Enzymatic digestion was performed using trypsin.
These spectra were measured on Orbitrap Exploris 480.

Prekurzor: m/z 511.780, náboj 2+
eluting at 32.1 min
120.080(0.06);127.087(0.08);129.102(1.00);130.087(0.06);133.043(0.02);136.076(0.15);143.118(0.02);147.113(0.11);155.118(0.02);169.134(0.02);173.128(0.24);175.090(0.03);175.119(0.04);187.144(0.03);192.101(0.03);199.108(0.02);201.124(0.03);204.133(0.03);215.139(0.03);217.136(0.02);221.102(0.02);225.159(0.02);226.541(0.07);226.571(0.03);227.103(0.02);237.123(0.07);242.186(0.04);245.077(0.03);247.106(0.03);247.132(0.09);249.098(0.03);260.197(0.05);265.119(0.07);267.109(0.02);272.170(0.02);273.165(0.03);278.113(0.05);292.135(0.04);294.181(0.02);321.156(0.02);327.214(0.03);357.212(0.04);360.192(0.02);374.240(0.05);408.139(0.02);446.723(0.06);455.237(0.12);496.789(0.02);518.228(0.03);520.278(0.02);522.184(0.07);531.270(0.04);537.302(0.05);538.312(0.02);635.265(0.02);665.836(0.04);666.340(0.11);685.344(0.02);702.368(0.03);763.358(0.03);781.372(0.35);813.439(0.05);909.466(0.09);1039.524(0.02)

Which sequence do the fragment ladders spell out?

The precursor m/z of 511.780 at charge 2+ translates to a neutral mass of 1021.545 Da.

y series, reading in from the C-terminus, initial value water plus a proton (19.018):
y1 147.113: +128.095 = K
y2 260.197: +113.084 = L/I
y3 374.240: +114.043 = N
y4 537.302: +163.062 = Y
y5 666.340: +129.038 = E
y6 781.372: +115.032 = D
y7 909.466: +128.094 = K
Between the last y ion and the whole peptide (MH+): 113.09 = L/I

With a proton (1.007) as the starting point, the b ladder from the N-terminus reads:
b2 242.186: +241.179 = tentatively K + L/I, order unknown
b3 357.212: +115.026 = D
b? 763.358: +406.146 = an unread stretch
Delta mass, final b ion to full peptide (MH+ minus water): 241.18 = tentatively K + L/I, order unknown

The peptide assignment is LKDEYNLK, for which the calculated mass is 1021.544 Da. Telling L from I takes more than these masses.

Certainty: 99%
Matched peaks:
129.102	y1-H2O
130.087	y1-NH3
136.076	Y immonium
147.113	y1
225.159	b2-NH3
242.186	b2
260.197	y2
357.212	b3
374.240	y3
408.139	internal-DEY
446.723	y7-NH3²⁺
455.237	y7²⁺
520.278	y4-NH3
522.184	internal-DEYN
537.302	y4
666.340	y5
763.358	b6
781.372	y6
909.466	y7